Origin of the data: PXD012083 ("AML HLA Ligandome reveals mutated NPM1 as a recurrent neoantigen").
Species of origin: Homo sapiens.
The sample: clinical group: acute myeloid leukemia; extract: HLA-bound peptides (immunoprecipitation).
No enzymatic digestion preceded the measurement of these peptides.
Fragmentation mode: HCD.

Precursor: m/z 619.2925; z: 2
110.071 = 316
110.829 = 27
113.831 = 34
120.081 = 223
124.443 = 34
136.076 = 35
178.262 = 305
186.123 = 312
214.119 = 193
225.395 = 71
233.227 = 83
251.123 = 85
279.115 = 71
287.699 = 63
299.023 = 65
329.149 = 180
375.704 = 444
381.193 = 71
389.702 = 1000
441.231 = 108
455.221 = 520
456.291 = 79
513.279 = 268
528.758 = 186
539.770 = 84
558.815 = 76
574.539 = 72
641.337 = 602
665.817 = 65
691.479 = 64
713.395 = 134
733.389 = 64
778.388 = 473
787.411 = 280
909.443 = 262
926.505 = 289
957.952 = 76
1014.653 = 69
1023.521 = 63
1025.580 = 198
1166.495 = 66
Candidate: RLQDQHMFY [99%]
Monoisotopic mass: 1236.5710 Da; Error: -0.4 ppm; Share of listed intensity explained: 56%; Backbone bonds with an ion: 5 of 8; Source protein: Solute carrier family 25 member 32 (SLC25A32, Q9H2D1); Protein positions: 251-259; Species: Homo sapiens; Order not shown by the fragments: R1-D4
Assignments: 110.071 imm(H), 120.081 imm(F), 136.076 imm(Y), 251.123 int(MF-CO), 279.115 int(MF), 329.149 y2+, 381.193 b6-NH3++, 389.702 b6++, 455.221 b7++, 513.279 b4+, 528.758 b8++, 641.337 b5+, 778.388 b6+, 909.443 b7+